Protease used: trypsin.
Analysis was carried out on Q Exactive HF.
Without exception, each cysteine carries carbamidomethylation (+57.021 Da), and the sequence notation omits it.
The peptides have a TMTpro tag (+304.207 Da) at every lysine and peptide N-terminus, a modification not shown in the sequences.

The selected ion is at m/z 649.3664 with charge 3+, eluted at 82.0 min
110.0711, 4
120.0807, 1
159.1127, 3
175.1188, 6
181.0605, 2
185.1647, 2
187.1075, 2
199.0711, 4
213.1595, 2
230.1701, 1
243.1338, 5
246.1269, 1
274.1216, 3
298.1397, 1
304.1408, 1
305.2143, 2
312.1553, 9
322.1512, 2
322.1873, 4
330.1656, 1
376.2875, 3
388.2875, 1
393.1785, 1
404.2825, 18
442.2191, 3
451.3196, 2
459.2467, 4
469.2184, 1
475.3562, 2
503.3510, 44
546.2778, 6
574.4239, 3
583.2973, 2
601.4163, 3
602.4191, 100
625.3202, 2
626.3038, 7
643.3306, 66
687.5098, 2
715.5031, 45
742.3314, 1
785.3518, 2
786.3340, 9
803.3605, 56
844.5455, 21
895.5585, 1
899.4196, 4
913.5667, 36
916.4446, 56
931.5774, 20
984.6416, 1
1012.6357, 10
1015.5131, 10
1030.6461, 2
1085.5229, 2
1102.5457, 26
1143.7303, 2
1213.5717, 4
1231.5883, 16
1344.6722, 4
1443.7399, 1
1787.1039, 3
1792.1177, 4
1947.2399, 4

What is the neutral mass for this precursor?
By the relation M = (m/z − 1.00728) × 3, M is 1945.077 Da.

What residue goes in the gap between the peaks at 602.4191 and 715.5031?
The difference is 113.0840, which corresponds to leucine or isoleucine (L/I), residue mass 113.0841.

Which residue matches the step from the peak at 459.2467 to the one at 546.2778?
The gap equals 87.0311 and corresponds to serine (S), which has a residue mass of 87.0320.

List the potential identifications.
VVVIESVLCPSHFR 0.99

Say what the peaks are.
y_1 175.12
y_2 322.19
y_3 459.25
y_4 546.28
y_5 643.33
y_6 803.36
y_7 916.44
y_8 1015.51
y_9 1102.55
y_10 1231.59
y_11 1344.67
y_12 1443.74
b_1 404.28
b_2 503.35
b_3 602.42
b_4 715.50
b_5 844.55
b_6 931.58
b_7 1030.65
b_8 1143.73
y_3-NH3 442.22
y_5-H2O 625.32
y_5-NH3 626.30
y_6-H2O 785.35
y_6-NH3 786.33
y_6-H2O^2 393.18
y_7-NH3 899.42
y_9-NH3 1085.52
y_10-H2O 1213.57
b_6-H2O 913.57
b_7-H2O 1012.64
a_1 376.29
a_2 475.36
a_3 574.42
a_4 687.51
int. SV-CO 159.11
int. VI-CO 185.16
int. SV 187.11
int. VI 213.16
int. IE 243.13
int. LC-CO 246.13
int. LC 274.12
int. PSH-H2O 304.14
int. IES-H2O 312.16
int. PSH 322.15
int. IES 330.17
int. PSHF 469.22
imm H 110.07
imm F 120.08
intact tag 305.21

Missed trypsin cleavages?
It has none.